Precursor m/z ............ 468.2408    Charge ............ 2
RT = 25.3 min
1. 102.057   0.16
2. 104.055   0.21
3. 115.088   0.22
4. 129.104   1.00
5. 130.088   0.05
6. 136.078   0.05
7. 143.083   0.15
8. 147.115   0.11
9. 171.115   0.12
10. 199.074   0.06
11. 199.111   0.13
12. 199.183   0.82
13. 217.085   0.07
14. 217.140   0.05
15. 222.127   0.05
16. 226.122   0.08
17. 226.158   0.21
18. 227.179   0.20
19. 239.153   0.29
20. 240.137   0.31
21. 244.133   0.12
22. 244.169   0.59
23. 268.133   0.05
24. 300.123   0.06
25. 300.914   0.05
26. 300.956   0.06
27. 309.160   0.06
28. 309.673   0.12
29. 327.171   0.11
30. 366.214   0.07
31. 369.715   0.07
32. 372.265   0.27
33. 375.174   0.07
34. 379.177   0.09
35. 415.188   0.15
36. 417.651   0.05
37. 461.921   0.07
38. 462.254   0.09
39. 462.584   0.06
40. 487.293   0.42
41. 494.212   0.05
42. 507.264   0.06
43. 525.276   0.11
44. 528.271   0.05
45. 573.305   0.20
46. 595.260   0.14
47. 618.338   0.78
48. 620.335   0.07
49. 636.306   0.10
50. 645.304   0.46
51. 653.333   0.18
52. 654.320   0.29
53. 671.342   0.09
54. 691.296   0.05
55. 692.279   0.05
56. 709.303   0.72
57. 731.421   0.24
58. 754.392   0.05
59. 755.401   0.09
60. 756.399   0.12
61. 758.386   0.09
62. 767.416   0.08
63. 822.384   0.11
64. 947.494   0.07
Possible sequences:
1. IINTDM(+15.99)GR - 99%
Chemical formula: C37H66N12O14S
Error: +13.7 ppm
Bonds covered: 5 of 7
Observed mass: 934.467 Da
What each peak is: immonium M = 104.055, a2 = 199.183, b2 = 227.179, y3 = 379.177, y4 = 494.212, y5 = 595.260, y6-CH4SO = 645.304, y6-H2O = 691.296, y6-NH3 = 692.279, y6 = 709.303, y7-CH4SO = 758.386, y7 = 822.384
Another precursor seems to contribute: QKPTSEIMDKPK/3 at m/z 467.92, with y1 = 147.115, y2 = 244.169, y3 = 372.265, y4 = 487.293, y5 = 618.338, b6 = 671.342, y6 = 731.421, y8 = 947.494

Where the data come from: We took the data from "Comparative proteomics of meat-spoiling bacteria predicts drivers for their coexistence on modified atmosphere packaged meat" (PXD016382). The sample: material: bacterial cells; medium: meat simulation medium; time: exponential growth phase. Enzyme: trypsin. Tandem mass spectra were obtained on Q Exactive HF-X by means of HCD fragmentation.